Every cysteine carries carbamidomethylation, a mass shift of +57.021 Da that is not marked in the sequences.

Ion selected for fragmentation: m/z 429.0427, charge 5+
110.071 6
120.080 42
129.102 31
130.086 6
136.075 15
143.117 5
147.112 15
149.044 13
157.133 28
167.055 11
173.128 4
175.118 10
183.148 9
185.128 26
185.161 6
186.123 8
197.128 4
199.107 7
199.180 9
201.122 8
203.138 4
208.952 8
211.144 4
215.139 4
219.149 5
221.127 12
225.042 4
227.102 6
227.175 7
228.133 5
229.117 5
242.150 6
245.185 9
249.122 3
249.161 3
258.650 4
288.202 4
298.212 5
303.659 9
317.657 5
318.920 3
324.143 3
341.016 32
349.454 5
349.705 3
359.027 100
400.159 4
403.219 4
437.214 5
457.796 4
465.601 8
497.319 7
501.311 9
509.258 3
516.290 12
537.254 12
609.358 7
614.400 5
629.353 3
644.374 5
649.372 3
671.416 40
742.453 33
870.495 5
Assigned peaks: 147.11 is y1, 870.50 is y8, 649.37 is y12^2, 465.60 is y13^3, 324.14 is b2, 537.25 is b5, 317.66 is b6^2, 129.10 is y1-H2O, 130.09 is y1-NH3, 509.26 is a5, 110.07 is imm(H)
First choice: WHGGVPLPEIGKPNAEALKK, highly likely
Molecular formula: C99H157N27O26
Calculated mass: 2140.1793 Da
Error: -1.0 ppm
Bonds covered: 7 of 19
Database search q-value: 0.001

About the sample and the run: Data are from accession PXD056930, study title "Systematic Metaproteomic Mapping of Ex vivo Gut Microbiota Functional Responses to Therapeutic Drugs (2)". Sample details: organism: human gut metagenome; material: feces (ex vivo cultured gut microbiota). The peptides result from digestion with trypsin. Instrument: Orbitrap Exploris 480, HCD.